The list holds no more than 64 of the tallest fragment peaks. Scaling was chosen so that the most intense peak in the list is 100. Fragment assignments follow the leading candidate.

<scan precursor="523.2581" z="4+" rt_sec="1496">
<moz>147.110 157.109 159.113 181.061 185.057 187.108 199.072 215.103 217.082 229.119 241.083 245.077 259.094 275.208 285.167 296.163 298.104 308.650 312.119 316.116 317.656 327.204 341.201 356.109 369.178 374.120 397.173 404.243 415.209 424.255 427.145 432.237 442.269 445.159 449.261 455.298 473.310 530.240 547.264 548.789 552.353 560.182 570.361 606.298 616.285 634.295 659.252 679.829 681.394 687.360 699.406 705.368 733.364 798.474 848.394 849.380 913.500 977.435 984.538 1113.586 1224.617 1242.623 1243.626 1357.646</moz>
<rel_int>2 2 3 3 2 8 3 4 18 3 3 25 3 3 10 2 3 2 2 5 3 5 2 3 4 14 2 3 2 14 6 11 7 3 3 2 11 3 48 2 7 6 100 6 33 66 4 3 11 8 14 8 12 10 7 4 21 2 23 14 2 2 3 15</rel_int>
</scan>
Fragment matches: 275.208 -> y2 +KK | 473.310 -> y4 +PT | 570.361 -> y5 +P | 699.406 -> y6 +E | 798.474 -> y7 +V | 913.500 -> y8 +D | 984.538 -> y9 +A | 1113.586 -> y10 +E | 1242.623 -> y11 +E | 1357.646 -> y12 +D | 285.167 -> b2 +RQ | 432.237 -> b3 +F | 547.264 -> b4 +D | 634.295 -> b5 +S | 317.656 -> b5^2+ | 733.364 -> b6 +V | 848.394 -> b7 +D | 977.435 -> b8 +E | 455.298 -> y4-18 | 552.353 -> y5-18 | 681.394 -> y6-18 | 341.201 -> y6-18^2+ | 1224.617 -> y11-18 | 415.209 -> b3-17 | 530.240 -> b4-17 | 616.285 -> b5-18 | 308.650 -> b5-18^2+ | 404.243 -> a3 | 606.298 -> a5 | 705.368 -> a6 | 159.113 -> int. SV-28 | 187.108 -> int. SV | 215.103 -> int. VD | 217.082 -> int. DE-28 | 229.119 -> int. VE | 241.083 -> int. EE-18 | 245.077 -> int. DE | 259.094 -> int. EE | 296.163 -> int. PPT | 298.104 -> int. EAD-18 | 316.116 -> int. EAD | 327.204 -> int. PTK | 356.109 -> int. DEE-18 | 374.120 -> int. DEE | 424.255 -> int. PPTK | 445.159 -> int. DEEA | 1243.626 -> y11 isotope
Top hit: RQFDSVDEEADVEPPTKK [firm, 99%]
PTMs: none
Elemental formula: C89H140N24O34
Theoretical neutral mass: 2088.9964 Da
Backbone bonds with an ion: 14 of 17
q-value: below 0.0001
Observed mass: 2089.003 Da

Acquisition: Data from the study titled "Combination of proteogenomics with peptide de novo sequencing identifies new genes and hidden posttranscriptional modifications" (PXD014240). The sample was obtained from Sordaria macrospora. Recorded for this sample: strain: R19027 (wild type); genotype: wild type; genome: PRJNA391581; material: mycelium; time: 7 days; medium: BMM liquid medium; method: trypsin digestion, pH 8. Protein cleavage by trypsin.